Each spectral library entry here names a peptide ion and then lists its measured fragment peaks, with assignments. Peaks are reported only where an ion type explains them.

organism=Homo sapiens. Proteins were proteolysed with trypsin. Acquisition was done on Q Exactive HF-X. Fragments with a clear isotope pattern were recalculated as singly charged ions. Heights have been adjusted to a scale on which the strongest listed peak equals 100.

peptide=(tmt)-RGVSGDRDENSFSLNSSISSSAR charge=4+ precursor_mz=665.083
- 120.081   23 [immonium F]
- 158.093   11 [y1-NH3]
- 173.129   17 [internal SL-CO]
- 175.119   35 [y1]
- 201.124   7 [internal SL]
- 202.083   7 [internal NS]
- 230.171   51 [cleaved tag]
- 420.221   21 [y4]
- 507.253   69 [y5]
- 620.338   31 [y6]
- 707.370   26 [y7]
- 794.403   23 [y8]
- 801.444   13 [b6]
- 908.446   24 [y9]
- 1072.573   16 [b8]
- 1201.615   7 [b9]
- 1298.631   9 [b10-NH3]
- 1315.656   9 [b10]
- 1374.696   35 [a11]
- 1384.675   23 [b11-H2O]
- 1402.691   29 [b11]
- 1521.761   61 [a12]
- 1532.744   8 [b12-NH3]
- 1549.761   32 [b12]
- 1608.797   52 [a13]
- 1618.781   100 [b13-H2O]
- 1636.792   71 [b13]
- 1721.881   33 [a14]
- 1749.879   19 [b14]
- 1863.919   27 [b15]
- 1932.937   7 [b16-H2O]
- 2019.971   10 [b17-H2O]
Certainty: 0.99

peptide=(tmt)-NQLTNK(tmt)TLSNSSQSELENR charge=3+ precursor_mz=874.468
- 101.071   9 [immonium Q]
- 112.087   5 [immonium R-NH3]
- 175.119   19 [y1]
- 230.171   21 [cleaved tag]
- 272.136   5 [y2-NH3]
- 289.163   19 [y2]
- 344.214   8 [b1]
- 472.273   11 [b2]
- 531.290   7 [y4]
- 585.357   6 [b3]
- 1049.485   4 [y9]
- 1129.712   4 [a6]
- 1157.707   7 [b6]
- 1163.533   7 [y10]
- 1230.761   4 [a7]
- 1250.563   10 [y11]
- 1258.755   10 [b7]
- 1343.843   4 [a8]
- 1363.649   5 [y12]
- 1371.840   7 [b8]
- 1458.874   5 [b9]
- 1464.695   4 [y13]
- 1572.914   6 [b10]
- 1659.948   4 [b11]
- 1746.982   3 [b12]
- 1875.039   4 [b13]
- 1962.071   3 [b14]
- 2037.048   4 [y16]
- 2074.098   4 [b15-NH3]
- 2091.113   7 [b15]
- 2150.130   4 [y17]
- 2333.238   4 [b17]
- 2621.399   100 [p]
Certainty: 0.99

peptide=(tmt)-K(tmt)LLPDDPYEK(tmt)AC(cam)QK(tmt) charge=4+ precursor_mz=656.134
- 213.087   2 [internal PD]
- 230.171   45 [cleaved tag]
- 328.115   6 [internal PDD]
- 376.277   11 [y1]
- 504.335   7 [y2]
- 559.435   16 [a1]
- 587.430   33 [b1]
- 664.366   14 [y3]
- 672.519   40 [a2]
- 700.514   67 [b2]
- 735.404   15 [y4]
- 747.426   3 [internal PYEK(tmt)]
- 785.603   41 [a3]
- 813.598   69 [b3]
- 818.464   2 [internal PYEK(tmt)A]
- 1025.678   27 [b5]
- 1092.663   13 [y5]
- 1140.706   76 [b6]
- 1221.705   7 [y6]
- 1237.758   4 [b7]
- 1384.769   8 [y7]
- 1400.822   2 [b8]
- 1464.796   3 [y8-NH3]
- 1481.823   100 [y8]
- 1596.850   12 [y9]
- 1711.877   4 [y10]
- 1808.931   35 [y11]
- 1887.125   4 [b10]
- 1922.017   3 [y12]
- 2621.522   67 [p]
Certainty: 0.99

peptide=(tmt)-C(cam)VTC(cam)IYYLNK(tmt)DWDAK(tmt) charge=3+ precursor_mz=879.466
- 136.076   23 [immonium Y]
- 159.092   7 [immonium W]
- 230.171   100 [cleaved tag]
- 362.207   12 [a1]
- 376.277   14 [y1]
- 390.201   26 [b1]
- 447.314   39 [y2]
- 461.275   6 [a2]
- 489.270   10 [b2]
- 590.318   7 [b3]
- 748.421   12 [y4]
- 750.348   12 [b4]
- 863.437   13 [b5]
- 1026.489   7 [b6]
- 1334.750   6 [y7]
Certainty: 0.99